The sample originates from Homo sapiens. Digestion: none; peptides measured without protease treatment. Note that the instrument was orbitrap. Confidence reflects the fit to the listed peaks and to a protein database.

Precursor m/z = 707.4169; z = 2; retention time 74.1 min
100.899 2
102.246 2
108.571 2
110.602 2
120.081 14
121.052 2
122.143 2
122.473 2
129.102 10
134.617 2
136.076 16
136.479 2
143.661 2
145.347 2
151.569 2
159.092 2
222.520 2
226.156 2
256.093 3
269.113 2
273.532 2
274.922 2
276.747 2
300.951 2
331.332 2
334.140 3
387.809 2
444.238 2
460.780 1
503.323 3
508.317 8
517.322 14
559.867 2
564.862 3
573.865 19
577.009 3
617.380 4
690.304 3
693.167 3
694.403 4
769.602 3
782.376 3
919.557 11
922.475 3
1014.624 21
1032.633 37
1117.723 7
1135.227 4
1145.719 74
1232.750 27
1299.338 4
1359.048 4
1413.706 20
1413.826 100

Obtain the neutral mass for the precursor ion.
By the relation M = (m/z − 1.00728) × 2, M is 1412.819 Da.

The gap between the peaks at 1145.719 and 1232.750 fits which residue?
The step is 87.031; serine (S) has residue mass 87.032 and matches it.

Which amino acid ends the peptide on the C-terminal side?
Tyrosine, Y.

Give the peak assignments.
[(269.113, "y2"), (694.403, "b5"), (919.557, "b7"), (1032.633, "b8"), (1145.719, "b9"), (1232.750, "b10"), (1014.624, "b8-H2O"), (1117.723, "a9"), (1413.826, "prec"), (226.156, "int PK"), (120.081, "imm. F"), (136.076, "imm. Y")]

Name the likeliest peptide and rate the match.
#1 VRFKYPKLISY (confidence 0.99)